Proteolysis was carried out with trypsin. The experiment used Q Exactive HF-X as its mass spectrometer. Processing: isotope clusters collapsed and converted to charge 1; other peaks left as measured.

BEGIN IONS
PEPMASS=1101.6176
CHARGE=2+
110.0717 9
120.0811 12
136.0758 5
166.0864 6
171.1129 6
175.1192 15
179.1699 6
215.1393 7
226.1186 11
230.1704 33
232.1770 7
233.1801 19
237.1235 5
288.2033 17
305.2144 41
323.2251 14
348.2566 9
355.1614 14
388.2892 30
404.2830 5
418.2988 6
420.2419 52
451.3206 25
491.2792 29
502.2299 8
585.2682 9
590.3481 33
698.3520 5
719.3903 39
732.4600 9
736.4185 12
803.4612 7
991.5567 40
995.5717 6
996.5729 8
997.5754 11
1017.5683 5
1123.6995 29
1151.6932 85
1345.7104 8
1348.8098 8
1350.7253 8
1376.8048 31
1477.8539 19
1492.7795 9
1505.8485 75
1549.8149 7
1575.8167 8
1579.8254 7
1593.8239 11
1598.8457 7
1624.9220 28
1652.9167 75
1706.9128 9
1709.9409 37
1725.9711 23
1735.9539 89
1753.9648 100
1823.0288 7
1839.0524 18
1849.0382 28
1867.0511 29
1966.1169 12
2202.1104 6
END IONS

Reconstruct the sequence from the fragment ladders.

From precursor m/z 1101.6176 and charge 2+, the neutral mass comes to 2201.221 Da.

Reading the b ions from the N-terminus, with a proton (1.007) as the start:
b1 420.2419: +419.2346 = D with the terminal +304.21
b2 491.2792: +71.0373 = A
b3 590.3481: +99.0689 = V
b4 719.3903: +129.0422 = E
b5 1151.6932: +432.3029 = K(+304.21)
b7 1376.8048: +225.1116 = possibly P + Q (order not shown)
b8 1505.8485: +129.0437 = E
b9 1652.9167: +147.0682 = F
b10 1753.9648: +101.0481 = T
b11 1867.0511: +113.0863 = L/I
b12 1966.1169: +99.0658 = V
Last b ion to whole peptide (MH+, less water): 218.10 = possibly A + F (order not shown)

Partial sequence: [+304.2071]-DAVEK[+304.2071][gap 225.1116]EFTLV[gap 218.10]. Leu and Ile weigh the same, so both are written L.

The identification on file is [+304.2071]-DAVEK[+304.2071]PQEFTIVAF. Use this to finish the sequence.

Gap 225.1116 -> PQ (225.111)
Gap 218.10 -> AF (218.106)
Peptide mass: 2201.223 Da (calculated).

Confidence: confident
Peak labels:
Imm-F	120.0811
y1	166.0864
internal AV	171.1129
internal TI	215.1393
internal PQ	226.1186
y2	237.1235
tag ion	305.2144
internal PQE	355.1614
b1	420.2419
b2	491.2792
internal PQEF	502.2299
b3	590.3481
b4	719.3903
internal AVEK[+304.2071]	732.4600
a5	1123.6995
b5	1151.6932
a7	1348.8098
b7	1376.8048
a8	1477.8539
b8	1505.8485
a9	1624.9220
b9	1652.9167
a10	1725.9711
b10-H2O	1735.9539
b10	1753.9648
a11	1839.0524
b11-H2O	1849.0382
b11	1867.0511
b12	1966.1169